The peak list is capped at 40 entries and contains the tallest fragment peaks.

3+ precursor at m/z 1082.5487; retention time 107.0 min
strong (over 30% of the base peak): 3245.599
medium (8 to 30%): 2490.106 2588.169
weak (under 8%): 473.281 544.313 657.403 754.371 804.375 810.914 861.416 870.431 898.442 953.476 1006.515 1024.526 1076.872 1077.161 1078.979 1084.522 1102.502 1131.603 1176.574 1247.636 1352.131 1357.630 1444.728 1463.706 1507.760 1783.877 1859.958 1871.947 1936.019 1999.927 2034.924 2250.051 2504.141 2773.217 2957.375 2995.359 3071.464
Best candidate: RAQGPDGGLTASTYSYLGGFDSSSNVLAGQLR
ID confidence: 90%
Chemical formula: C139H217N41O49; Precursor mass error: +15.2 ppm; Protein match: Nicotinate phosphoribosyltransferase (NAPRT, Q6XQN6); Stretches of unproven order: R1-T10, S12-S15, G19-F20, S22-N25, G29-L31
Assignments:
b25 2490.106
y4 473.281
y6 657.403
b18++ 898.442
b14-H2O 1357.630
b20 1999.927
y15 1507.760
precursor-NH3+++ 1076.872
b31 3071.464
b16-H2O++ 804.375
y15++ 754.371
y16++ 810.914
b17-NH3++ 861.416
b11 1024.526
y17 1783.877
y5 544.313
b10 953.476
y11 1131.603
b11-H2O 1006.515

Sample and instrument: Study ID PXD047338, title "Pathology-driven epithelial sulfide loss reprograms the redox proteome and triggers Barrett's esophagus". Sample organism: Homo sapiens. Sample conditions: material: esophageal biopsy. Protein cleavage by trypsin. Instrument for these spectra: timsTOF Pro 2.